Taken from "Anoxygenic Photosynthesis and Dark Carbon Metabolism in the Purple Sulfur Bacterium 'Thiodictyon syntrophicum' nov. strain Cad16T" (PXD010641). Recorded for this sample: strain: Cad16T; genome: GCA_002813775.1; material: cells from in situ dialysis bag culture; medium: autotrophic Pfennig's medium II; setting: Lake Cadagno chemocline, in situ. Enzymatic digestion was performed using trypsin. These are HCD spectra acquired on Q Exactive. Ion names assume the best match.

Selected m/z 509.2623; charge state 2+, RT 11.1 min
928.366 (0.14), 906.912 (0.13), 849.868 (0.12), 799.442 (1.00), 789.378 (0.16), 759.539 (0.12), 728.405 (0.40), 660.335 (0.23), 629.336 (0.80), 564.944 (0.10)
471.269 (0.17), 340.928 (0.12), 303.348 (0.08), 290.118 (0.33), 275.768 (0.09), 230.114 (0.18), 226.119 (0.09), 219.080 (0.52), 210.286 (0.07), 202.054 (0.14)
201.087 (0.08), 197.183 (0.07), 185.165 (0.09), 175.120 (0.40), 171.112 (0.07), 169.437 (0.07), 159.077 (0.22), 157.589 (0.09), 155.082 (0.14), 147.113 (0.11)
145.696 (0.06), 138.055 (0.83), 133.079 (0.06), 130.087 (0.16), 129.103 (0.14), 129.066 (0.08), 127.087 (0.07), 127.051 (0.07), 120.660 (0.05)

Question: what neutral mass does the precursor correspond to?
1016.510 Da; that is (m/z − 1.00728) times 2.

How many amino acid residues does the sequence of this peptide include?
10 residues.

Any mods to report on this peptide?
Yes, it is modified: oxidation on M2.

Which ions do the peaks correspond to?
ion	m/z
y1 +R	175.12
y4 +PAQ	471.27
y6 +GT	629.34
y7 +V	728.41
y8 +A	799.44
b2 +AM(+15.99)	219.08
b3 +A	290.12
b2-CH4SO	155.08
b3-CH4SO	226.12
int(GT)	159.08
int(AV)	171.11

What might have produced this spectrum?
AM(+15.99)AVGTPAQR
Est. probability: 0.99